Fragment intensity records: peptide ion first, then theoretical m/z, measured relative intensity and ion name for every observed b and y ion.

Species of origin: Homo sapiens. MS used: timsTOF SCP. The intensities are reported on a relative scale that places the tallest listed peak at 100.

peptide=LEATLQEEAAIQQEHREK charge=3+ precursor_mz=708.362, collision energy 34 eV
243.13 30 b2
314.17 51 b3
415.22 20 b4
432.26 11 y3
528.30 20 b5
569.32 33 y4
569.80 17 y9^2
605.32 40 y10^2
656.36 27 b6
669.84 32 y11^2
698.36 23 y5
734.36 27 y12^2
798.39 50 y13^2
826.42 10 y6
846.42 48 b15^2
854.93 60 y14^2
905.46 23 y15^2
914.45 7 b8
940.98 100 y16^2
954.48 34 y7
1005.50 29 y17^2
1067.56 26 y8
1138.60 31 y9
1209.63 16 y10
1338.68 22 y11
1554.76 18 b14

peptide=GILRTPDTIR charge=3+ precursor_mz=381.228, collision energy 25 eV
389.25 39 y3
429.74 100 y7^2
486.29 63 y8^2
541.35 21 b5
601.33 14 y5
702.38 6 y6

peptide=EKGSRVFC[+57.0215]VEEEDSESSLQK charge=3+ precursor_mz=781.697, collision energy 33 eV
258.14 92 b2
475.29 39 y4
482.74 60 b8^2
511.74 73 y9^2
562.32 32 y5
596.79 100 b10^2
661.31 60 b11^2
691.36 31 y6
725.84 48 b12^2
778.39 39 y7
783.35 59 b13^2
893.42 38 y8
1022.46 46 y9
1107.52 28 y19^2

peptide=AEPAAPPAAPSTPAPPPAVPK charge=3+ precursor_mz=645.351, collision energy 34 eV
244.17 85 y2
353.22 87 y7^2
369.18 73 b4
437.26 100 y9^2
440.21 60 b5
511.32 50 y5
608.38 68 y6
699.39 79 y15^2
705.43 43 y7
747.92 87 y16^2
776.39 9 b9
873.52 70 y9

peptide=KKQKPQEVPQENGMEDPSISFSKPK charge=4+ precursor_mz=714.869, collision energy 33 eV
244.17 71 y2
347.20 88 y6^2
403.74 96 y7^2
459.29 15 y4
483.79 97 b8^2
495.78 49 y9^2
513.35 70 b4
553.30 6 y10^2
606.36 45 y5
660.87 52 b11^2
693.39 52 y6
711.85 48 y13^2
717.89 100 b12^2
746.40 50 b13^2
806.48 14 y7
811.92 66 b14^2
893.51 42 y8
933.95 58 b16^2
945.95 37 y17^2
966.57 65 b8
990.56 39 y9
1026.00 52 b18^2
1234.63 46 y11
1236.61 26 y22^2
1243.10 68 b22^2
1365.67 34 y12

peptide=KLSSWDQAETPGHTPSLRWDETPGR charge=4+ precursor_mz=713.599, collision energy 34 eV
329.19 50 y3
329.22 62 b3
359.18 82 b6^2
423.21 74 b7^2
430.24 47 y4
458.73 44 b8^2
523.25 49 b9^2
559.28 41 y5
573.77 100 b10^2
602.33 11 b5
608.81 55 y10^2
657.33 51 y11^2
674.31 26 y6
707.86 47 y12^2
717.36 38 b6
719.34 35 b13^2
769.87 63 b14^2
776.39 5 y13^2
804.90 24 y14^2
845.42 77 b7
853.42 71 y15^2
860.39 5 y7
903.95 53 y16^2
916.45 31 b8
918.45 20 b17^2
968.47 26 y17^2
1003.99 32 y18^2
1045.49 63 b9
1146.54 42 b10
1262.09 55 y22^2
1300.62 32 b12

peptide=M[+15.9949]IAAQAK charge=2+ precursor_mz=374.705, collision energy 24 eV
261.13 100 b2
417.25 89 y4
488.28 84 y5
601.37 89 y6
602.30 73 b6

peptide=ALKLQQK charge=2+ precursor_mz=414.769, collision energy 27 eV
403.23 37 y3
516.31 41 y4
554.37 43 b5
644.41 100 y5
682.42 27 b6
757.49 24 y6

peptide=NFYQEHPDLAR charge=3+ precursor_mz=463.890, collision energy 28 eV
246.16 13 y2
286.16 17 y5^2
354.69 25 y6^2
359.24 26 y3
419.21 14 y7^2
425.18 10 b3
474.27 25 y4
483.24 28 y8^2
564.78 16 y9^2
571.32 100 y5
638.31 14 y10^2
682.28 6 b5
708.38 30 y6
837.42 28 y7
965.48 8 y8

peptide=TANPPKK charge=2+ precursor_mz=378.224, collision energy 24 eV
275.21 31 y2
372.26 36 y3
469.31 100 y4
481.24 5 b5
609.34 38 b6

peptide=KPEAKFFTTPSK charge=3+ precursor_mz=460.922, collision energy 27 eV
234.14 69 y2
331.20 83 y3
426.23 100 b4
617.83 77 b11^2
626.83 30 y11^2
827.43 62 y7
1026.56 88 y9

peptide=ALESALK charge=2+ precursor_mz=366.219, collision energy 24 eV
331.23 50 y3
401.20 40 b4
418.27 100 y4
547.31 90 y5
660.39 40 y6